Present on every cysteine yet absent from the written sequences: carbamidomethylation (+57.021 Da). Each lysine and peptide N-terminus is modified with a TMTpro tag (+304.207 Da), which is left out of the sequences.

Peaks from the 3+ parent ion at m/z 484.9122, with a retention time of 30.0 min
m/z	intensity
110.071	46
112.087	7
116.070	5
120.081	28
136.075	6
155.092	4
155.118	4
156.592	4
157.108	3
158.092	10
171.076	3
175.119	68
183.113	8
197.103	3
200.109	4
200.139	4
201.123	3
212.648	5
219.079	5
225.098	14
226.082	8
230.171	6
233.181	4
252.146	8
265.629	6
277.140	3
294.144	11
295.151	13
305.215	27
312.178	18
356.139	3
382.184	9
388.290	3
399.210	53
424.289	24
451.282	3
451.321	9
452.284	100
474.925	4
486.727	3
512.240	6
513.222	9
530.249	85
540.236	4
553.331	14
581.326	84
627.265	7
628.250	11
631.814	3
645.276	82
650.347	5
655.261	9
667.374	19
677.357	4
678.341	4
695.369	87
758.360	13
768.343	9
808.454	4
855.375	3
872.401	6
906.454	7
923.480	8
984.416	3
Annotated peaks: 175.119: y1 | 312.178: y2 | 156.592: y2^2 | 399.210: y3 | 200.109: y3^2 | 530.249: y4 | 265.629: y4^2 | 645.276: y5 | 758.360: y6 | 872.401: y7 | 452.284: b1 | 581.326: b2 | 695.369: b3 | 808.454: b4 | 923.480: b5 | 157.108: y1-H2O | 158.092: y1-NH3 | 295.151: y2-NH3 | 382.184: y3-NH3 | 512.240: y4-H2O | 513.222: y4-NH3 | 627.265: y5-H2O | 628.250: y5-NH3 | 855.375: y7-NH3 | 984.416: y8-NH3 | 677.357: b3-H2O | 678.341: b3-NH3 | 906.454: b5-NH3 | 424.289: a1 | 553.331: a2 | 667.374: a3 | 197.103: int SH-CO | 219.079: int MS | 225.098: int SH | 356.139: int MSH | 110.071: imm(H) | 112.087: imm(R-NH3) | 120.081: imm(F) | 305.215: tag ion
Proposed peptide: FENLDMSHR
Probability: 0.99
Other contenders: nothing close
PTMs: only the fixed ones | Theoretical neutral mass: 1451.7152 Da | Backbone bonds with an ion: 8 of 8 | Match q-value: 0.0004 | Source protein: RNA-binding protein 15 (RBM15, Q96T37) | Protein positions: 421-429 | Precursor neutral mass: 1451.715 Da

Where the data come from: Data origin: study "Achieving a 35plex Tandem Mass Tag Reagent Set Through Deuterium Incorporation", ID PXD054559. The specimen is from Homo sapiens. Proteolysis: trypsin. Tandem mass spectra were obtained by HCD.